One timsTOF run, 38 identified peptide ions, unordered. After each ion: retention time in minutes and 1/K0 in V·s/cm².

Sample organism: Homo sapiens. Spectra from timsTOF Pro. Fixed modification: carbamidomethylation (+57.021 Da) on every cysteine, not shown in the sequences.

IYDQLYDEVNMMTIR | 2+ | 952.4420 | 83.5 min | 1.127
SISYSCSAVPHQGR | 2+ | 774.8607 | 29.3 min | 1.040
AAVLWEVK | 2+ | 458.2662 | 51.6 min | 0.797
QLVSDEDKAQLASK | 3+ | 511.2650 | 29.8 min | 0.822
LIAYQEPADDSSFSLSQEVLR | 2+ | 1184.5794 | 77.7 min | 1.272
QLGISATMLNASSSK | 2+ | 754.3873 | 55.9 min | 1.021
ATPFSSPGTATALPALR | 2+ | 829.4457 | 66.4 min | 1.060
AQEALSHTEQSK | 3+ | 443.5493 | 4.7 min | 0.786
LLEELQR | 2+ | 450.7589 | 40.3 min | 0.803
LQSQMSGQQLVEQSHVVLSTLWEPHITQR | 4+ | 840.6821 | 85.1 min | 1.049
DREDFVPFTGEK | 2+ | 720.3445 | 49.2 min | 0.975
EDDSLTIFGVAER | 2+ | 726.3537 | 71.5 min | 1.002
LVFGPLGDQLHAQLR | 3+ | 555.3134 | 68.9 min | 0.873
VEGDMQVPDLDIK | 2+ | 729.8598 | 63.3 min | 1.008
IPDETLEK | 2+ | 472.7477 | 29.7 min | 0.802
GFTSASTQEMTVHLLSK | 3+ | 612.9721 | 58.0 min | 0.882
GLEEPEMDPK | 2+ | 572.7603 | 36.5 min | 0.925
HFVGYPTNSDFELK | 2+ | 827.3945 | 54.2 min | 1.082
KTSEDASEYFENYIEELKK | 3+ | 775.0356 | 71.0 min | 0.999
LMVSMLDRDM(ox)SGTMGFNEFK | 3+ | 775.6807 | 73.1 min | 0.940
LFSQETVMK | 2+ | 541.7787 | 41.6 min | 0.887
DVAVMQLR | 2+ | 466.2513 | 47.5 min | 0.822
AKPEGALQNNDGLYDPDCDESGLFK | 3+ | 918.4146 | 61.3 min | 0.993
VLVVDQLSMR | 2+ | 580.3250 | 60.0 min | 0.906
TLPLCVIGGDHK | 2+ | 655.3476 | 48.9 min | 0.965
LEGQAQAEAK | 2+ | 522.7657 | 14.1 min | 0.852
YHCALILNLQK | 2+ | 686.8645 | 49.8 min | 0.980
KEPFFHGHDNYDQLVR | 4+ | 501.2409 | 40.3 min | 0.820
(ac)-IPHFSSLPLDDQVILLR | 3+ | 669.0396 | 86.5 min | 0.885
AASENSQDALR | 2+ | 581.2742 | 16.5 min | 0.864
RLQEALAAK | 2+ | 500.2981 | 19.2 min | 0.897
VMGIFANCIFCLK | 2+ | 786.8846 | 91.6 min | 1.061
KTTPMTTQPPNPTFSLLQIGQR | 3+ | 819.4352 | 71.7 min | 0.942
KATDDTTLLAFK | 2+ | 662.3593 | 47.6 min | 0.968
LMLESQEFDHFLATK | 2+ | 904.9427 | 72.8 min | 1.176
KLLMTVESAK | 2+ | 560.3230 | 32.0 min | 0.900
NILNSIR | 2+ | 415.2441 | 33.6 min | 0.778
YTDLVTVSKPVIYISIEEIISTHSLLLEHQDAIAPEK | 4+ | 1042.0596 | 105.0 min | 1.166